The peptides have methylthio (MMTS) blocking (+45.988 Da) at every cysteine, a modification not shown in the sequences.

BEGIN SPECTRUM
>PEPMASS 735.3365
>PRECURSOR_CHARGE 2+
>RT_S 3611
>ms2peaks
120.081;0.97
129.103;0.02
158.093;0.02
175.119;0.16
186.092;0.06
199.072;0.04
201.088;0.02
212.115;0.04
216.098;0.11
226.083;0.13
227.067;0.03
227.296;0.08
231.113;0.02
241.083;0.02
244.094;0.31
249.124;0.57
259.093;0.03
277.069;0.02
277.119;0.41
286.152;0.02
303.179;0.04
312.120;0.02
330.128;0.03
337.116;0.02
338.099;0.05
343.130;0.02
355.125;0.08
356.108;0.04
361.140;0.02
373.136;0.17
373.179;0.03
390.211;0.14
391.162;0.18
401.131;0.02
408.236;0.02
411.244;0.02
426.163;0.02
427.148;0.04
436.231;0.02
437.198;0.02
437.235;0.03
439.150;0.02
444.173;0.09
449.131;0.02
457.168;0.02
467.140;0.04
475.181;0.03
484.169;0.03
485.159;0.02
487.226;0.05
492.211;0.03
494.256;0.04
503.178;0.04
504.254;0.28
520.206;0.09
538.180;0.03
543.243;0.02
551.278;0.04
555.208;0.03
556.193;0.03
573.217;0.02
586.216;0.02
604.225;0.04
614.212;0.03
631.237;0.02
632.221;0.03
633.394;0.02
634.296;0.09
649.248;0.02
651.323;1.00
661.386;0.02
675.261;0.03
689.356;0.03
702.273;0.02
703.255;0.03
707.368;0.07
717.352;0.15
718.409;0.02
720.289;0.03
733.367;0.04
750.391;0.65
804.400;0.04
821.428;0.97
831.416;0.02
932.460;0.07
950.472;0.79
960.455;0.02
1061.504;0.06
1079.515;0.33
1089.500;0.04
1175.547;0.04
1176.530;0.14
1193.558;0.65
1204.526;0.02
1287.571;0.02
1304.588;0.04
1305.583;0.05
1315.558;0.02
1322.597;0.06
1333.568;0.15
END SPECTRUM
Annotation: immonium F 120.081 | y1-NH3 158.093 | y1 175.119 | int(EA) 201.088 | int(SQ) 216.098 | int(EN-H2O) 226.083 | int(EE-H2O) 241.083 | int(EN) 244.094 | a2 249.124 | int(EE) 259.093 | b2 277.119 | y2-NH3 286.152 | y2 303.179 | int(EEA-H2O) 312.120 | int(EEA) 330.128 | int(ENE-H2O) 355.125 | int(ENE) 373.136 | y3 390.211 | b3 391.162 | int(NEEA) 444.173 | y4-NH3 487.226 | a4 492.211 | b4-NH3 503.178 | y4 504.254 | b4 520.206 | b5-H2O 631.237 | b5-NH3 632.221 | y5-NH3 634.296 | b5 649.248 | y5 651.323 | b6-H2O 702.273 | b6-NH3 703.255 | b6 720.289 | y6-NH3 733.367 | y6 750.391 | y7-NH3 804.400 | y7 821.428 | y8-H2O 932.460 | y8 950.472 | y9-H2O 1061.504 | y9 1079.515 | y10-H2O 1175.547 | y10-NH3 1176.530 | y10 1193.558 | y11-H2O 1304.588 | y11-NH3 1305.583 | y11 1322.597
Proposed sequence: FENEEAVFNSQR
Certainty: 99%
Runners-up: none found
Mods: none
Theoretical neutral mass: 1468.6583 Da
Mass error: +0.1 ppm
Measured neutral mass: 1468.658 Da

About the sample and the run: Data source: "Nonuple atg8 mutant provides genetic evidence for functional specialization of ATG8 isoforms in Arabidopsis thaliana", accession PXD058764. Species sampled: Arabidopsis thaliana. The protease here was trypsin. Acquisition details: instrument Orbitrap Exploris 480, fragmentation HCD.